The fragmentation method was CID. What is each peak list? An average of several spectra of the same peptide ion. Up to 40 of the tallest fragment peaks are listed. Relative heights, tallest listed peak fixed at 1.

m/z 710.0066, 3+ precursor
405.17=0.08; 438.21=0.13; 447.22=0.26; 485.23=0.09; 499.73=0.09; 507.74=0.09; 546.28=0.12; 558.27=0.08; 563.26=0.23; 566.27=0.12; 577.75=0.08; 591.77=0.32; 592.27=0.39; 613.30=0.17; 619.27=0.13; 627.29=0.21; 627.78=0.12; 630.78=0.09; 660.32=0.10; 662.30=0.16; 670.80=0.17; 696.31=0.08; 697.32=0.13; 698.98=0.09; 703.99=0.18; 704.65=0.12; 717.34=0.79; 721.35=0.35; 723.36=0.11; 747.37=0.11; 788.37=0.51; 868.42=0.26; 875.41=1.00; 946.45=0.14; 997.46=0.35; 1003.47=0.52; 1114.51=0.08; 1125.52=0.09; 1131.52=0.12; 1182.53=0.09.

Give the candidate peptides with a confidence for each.
VGQDHAIFEQGASAGNVGNEK
Confidence: 99%

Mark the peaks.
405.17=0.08 internal FEQ; 438.21=0.13 y9(2+); 447.22=0.26 y4; 485.23=0.09 ?; 499.73=0.09 ?; 507.74=0.09 ?; 546.28=0.12 y5; 558.27=0.08 ?; 563.26=0.23 b10(2+); 566.27=0.12 y12(2+); 577.75=0.08 ?; 591.77=0.32 b11(2+); 592.27=0.39 b11(2+)+i; 613.30=0.17 ?; 619.27=0.13 ?; 627.29=0.21 b12(2+); 627.78=0.12 b12(2+)+i; 630.78=0.09 y13(2+); 660.32=0.10 y6; 662.30=0.16 b13-17(2+); 670.80=0.17 b13(2+); 696.31=0.08 ?; 697.32=0.13 b14-18(2+); 698.98=0.09 ?; 703.99=0.18 parent-18(3+); 704.65=0.12 ?; 717.34=0.79 y7; 721.35=0.35 b7; 723.36=0.11 ?; 747.37=0.11 ?; 788.37=0.51 y8; 868.42=0.26 b8; 875.41=1.00 y9; 946.45=0.14 y10; 997.46=0.35 b9; 1003.47=0.52 y11; 1114.51=0.08 y12-17; 1125.52=0.09 b10; 1131.52=0.12 y12; 1182.53=0.09 b11.

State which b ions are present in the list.
b7, b8, b9, b10, b11, b12 and b13.

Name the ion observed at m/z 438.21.
Peak m/z 438.21 -> y9(2+): the last 9 residues (SAGNVGNEK), charge 2+.

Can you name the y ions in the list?
y4, y5, y6, y7, y8, y9, y10, y11, y12 and y13.